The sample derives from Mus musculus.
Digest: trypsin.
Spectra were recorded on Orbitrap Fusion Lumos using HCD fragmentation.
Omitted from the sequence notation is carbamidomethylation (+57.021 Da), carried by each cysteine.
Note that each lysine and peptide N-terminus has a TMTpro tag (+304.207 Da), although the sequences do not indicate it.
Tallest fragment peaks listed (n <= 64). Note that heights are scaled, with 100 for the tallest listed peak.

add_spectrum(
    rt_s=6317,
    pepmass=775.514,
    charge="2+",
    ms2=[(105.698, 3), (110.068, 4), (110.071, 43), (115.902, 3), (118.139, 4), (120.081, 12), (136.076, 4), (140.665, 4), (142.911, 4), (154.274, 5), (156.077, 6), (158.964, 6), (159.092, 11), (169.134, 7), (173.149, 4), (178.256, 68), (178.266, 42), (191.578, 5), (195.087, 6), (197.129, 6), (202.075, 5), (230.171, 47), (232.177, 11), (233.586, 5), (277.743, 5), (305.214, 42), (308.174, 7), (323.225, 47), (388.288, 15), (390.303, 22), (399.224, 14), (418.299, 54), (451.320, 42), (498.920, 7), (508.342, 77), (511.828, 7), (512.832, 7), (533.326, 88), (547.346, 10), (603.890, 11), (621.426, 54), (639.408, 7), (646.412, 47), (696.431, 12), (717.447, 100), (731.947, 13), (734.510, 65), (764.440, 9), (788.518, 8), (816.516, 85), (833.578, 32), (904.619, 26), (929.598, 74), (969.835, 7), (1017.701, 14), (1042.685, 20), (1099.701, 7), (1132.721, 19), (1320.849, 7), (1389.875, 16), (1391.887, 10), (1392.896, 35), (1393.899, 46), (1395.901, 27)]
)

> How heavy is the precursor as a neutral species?
1549.013 Da, i.e. (m/z − 1.00728) × 2.

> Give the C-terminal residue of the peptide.
Residue: lysine (K).

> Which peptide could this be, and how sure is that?
IDLAVLLGK
Est. probability: 0.99

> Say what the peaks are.
305.21 = whole tag, 390.30 = a1, 399.22 = int(DLAV), 418.30 = b1, 451.32 = y1, 508.34 = y2, 533.33 = b2, 621.43 = y3, 646.41 = b3, 717.45 = b4, 734.51 = y4, 788.52 = a5, 816.52 = b5, 833.58 = y5, 904.62 = y6, 929.60 = b6, 1017.70 = y7, 1042.69 = b7, 1099.70 = b8, 1132.72 = y8

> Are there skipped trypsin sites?
Count: 0.

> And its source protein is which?
Ubiquitin-associated protein 2-like (Ubap2l, Q80X50), residues 302 to 310; number of other genes with the same peptide: 1.

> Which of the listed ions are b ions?
b1, b2, b3, b4, b5, b6, b7 and b8.

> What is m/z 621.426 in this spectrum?
At m/z 621.426: y3, corresponding to the last 3 residues (LGK), charge 1+.